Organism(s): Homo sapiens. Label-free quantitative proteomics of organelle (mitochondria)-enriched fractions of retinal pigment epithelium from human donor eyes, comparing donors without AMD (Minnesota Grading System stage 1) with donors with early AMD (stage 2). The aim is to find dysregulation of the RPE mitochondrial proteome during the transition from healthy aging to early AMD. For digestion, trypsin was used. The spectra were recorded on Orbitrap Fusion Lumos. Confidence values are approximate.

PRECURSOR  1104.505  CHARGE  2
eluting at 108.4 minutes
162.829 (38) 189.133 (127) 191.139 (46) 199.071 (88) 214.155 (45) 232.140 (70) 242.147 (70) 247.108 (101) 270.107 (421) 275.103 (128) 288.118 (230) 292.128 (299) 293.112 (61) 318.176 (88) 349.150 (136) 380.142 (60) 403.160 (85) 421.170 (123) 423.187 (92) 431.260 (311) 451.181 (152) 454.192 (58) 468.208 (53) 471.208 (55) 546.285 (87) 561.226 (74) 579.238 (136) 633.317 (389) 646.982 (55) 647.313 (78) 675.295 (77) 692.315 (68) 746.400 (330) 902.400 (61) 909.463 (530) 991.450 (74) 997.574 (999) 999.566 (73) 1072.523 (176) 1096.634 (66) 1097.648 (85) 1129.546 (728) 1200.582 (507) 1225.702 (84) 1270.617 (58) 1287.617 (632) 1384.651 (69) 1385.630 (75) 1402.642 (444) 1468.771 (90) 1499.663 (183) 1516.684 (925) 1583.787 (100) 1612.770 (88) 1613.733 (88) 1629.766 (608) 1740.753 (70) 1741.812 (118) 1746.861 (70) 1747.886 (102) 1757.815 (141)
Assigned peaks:
| m/z | ion |
|---|---|
| 189.133 | y(1) |
| 214.155 | internal QL-CO |
| 242.147 | internal QL |
| 270.107 | b(3)-H2O |
| 275.103 | internal EY-H2O |
| 288.118 | b(3) |
| 292.128 | internal YQ |
| 293.112 | internal EY |
| 318.176 | y(2) |
| 380.142 | internal SEY |
| 403.160 | internal EYQ-H2O |
| 421.170 | internal EYQ |
| 423.187 | a(4) |
| 431.260 | y(3) |
| 451.181 | b(4) |
| 546.285 | y(4) |
| 561.226 | b(5)-H2O |
| 579.238 | b(5) |
| 633.317 | y(5) |
| 675.295 | b(6)-NH3 |
| 692.315 | b(6) |
| 746.400 | y(6) |
| 909.463 | y(7) |
| 1072.523 | y(8) |
| 1129.546 | y(9) |
| 1200.582 | y(10) |
| 1287.617 | y(11) |
| 1402.642 | y(12) |
| 1499.663 | y(13)-NH3 |
| 1516.684 | y(13) |
| 1629.766 | y(14) |
| 1757.815 | y(15) |
Ranked matches:
  ASEYQLNDSAGYYLSDLER[Methyl] (85%)
Theoretical neutral mass: 2207.0019 Da
Intensity explained: 73%
Protein's organism: Homo sapiens